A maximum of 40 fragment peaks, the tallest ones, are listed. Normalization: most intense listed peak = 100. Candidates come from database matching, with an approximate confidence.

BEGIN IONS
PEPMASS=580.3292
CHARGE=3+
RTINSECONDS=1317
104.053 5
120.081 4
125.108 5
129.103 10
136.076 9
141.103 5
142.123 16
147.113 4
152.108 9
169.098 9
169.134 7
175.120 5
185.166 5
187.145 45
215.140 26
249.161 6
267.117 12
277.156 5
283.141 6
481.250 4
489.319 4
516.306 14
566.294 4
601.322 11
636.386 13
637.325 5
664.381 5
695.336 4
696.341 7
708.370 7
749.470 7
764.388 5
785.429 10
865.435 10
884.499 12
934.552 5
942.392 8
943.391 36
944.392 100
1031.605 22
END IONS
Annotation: [(175.120, "y1"), (489.319, "y4"), (636.386, "y5"), (749.470, "y6"), (934.552, "y8"), (1031.605, "y9"), (516.306, "y9²⁺"), (664.381, "y13²⁺"), (169.098, "b2"), (566.294, "b7"), (708.370, "b9"), (141.103, "a2"), (283.141, "internal PGQ"), (120.081, "imm(F)")]
Leading candidate: PAVSGPGAAPGQIFVSKR
Confidence: almost certain, 99%
Other possibilities: none found
Bond coverage: 9 of 17; Protein: Chaperone protein ClpB (clpB, Q72AW6); Protein positions: 72-89; Organism: Nitratidesulfovibrio vulgaris; Observed mass: 1737.966 Da

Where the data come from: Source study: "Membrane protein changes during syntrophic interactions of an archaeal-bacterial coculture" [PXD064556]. The study covers Nitratidesulfovibrio vulgaris str. Hildenborough and Methanococcus maripaludis S2. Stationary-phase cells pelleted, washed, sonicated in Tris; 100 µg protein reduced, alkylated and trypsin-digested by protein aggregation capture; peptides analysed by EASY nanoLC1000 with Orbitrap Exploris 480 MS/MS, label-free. Sample details: material: whole cells; medium: CCMA medium, anaerobic, 37 °C; time: stationary phase. The peptides come from proteins digested with trypsin. Measured on Orbitrap Exploris 480 (HCD).